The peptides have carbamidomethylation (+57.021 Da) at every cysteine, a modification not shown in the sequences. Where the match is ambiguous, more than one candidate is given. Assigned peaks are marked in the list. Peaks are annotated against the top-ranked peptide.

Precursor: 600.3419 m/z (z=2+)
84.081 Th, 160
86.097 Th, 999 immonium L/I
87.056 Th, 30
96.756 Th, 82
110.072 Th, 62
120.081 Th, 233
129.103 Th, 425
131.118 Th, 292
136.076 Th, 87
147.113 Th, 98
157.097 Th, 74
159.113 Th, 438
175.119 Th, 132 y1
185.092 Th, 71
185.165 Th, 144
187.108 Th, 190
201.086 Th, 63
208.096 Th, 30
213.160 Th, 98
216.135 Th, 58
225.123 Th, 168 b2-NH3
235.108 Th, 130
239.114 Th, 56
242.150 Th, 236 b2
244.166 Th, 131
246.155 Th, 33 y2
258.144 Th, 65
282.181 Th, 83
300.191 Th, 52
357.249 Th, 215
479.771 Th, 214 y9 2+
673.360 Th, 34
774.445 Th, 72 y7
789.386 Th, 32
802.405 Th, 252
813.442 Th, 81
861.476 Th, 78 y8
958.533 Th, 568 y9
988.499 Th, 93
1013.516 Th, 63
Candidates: {"IQPSSSQLIAR": "99%"}
Modified residues: none
Precursor error: +1.9 ppm
Explained intensity: 39%
Bond coverage: 5 of 10
From protein: Pleiotropic regulator 1 (TRIADDRAFT_26014, B3RXB7)
Location: 166-176
Precursor neutral mass: 1198.669 Da
Residues whose order the peaks leave open: I1-Q2, S5-I9

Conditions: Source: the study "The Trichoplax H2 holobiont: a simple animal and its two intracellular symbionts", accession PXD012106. This one is from Trichoplax sp. H2. Sample details: material: whole animals. The proteins underwent trypsin digestion. Spectra were acquired by HCD fragmentation; the instrument was Q Exactive.